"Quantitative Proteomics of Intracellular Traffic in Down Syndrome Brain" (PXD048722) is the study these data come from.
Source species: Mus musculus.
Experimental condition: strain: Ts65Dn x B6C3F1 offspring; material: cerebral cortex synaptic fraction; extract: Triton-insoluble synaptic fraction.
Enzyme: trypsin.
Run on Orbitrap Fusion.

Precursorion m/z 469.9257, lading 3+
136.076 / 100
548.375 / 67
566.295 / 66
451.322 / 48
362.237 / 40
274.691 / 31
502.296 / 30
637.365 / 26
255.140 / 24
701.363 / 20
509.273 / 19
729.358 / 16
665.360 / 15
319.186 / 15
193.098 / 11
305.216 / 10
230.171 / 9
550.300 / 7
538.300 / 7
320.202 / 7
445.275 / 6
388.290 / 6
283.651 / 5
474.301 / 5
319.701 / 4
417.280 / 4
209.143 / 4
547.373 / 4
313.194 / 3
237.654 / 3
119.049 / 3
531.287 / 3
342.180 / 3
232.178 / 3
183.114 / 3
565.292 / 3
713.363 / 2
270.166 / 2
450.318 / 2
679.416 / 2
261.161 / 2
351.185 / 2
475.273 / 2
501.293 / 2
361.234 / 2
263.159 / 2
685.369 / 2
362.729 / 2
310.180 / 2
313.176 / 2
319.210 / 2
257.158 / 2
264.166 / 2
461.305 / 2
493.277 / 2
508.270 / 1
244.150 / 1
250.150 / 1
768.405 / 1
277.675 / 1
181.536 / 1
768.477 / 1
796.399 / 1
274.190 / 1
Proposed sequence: [+304.2071]-GM[+15.9949]GYMPK[+304.2071] [98%]
Modifications: a TMTpro tag on the N-terminus, oxidation on M2 and a TMTpro tag on K7
Precursor error: +0.4 ppm
Backbone bonds with an ion: 6 of 6
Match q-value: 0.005
Precursor neutral mass: 1406.755 Da
Annotation:
ion	m/z
y1	451.32
y2	548.38
y2++	274.69
y3	679.42
b1	362.24
b2	509.27
b3	566.30
b4	729.36
b2-CH4SO	445.28
b3-CH4SO	502.30
b4-CH4SO	665.36
b5-CH4SO	796.40
a3	538.30
a4	701.36
imm. Y	136.08
whole tag	305.22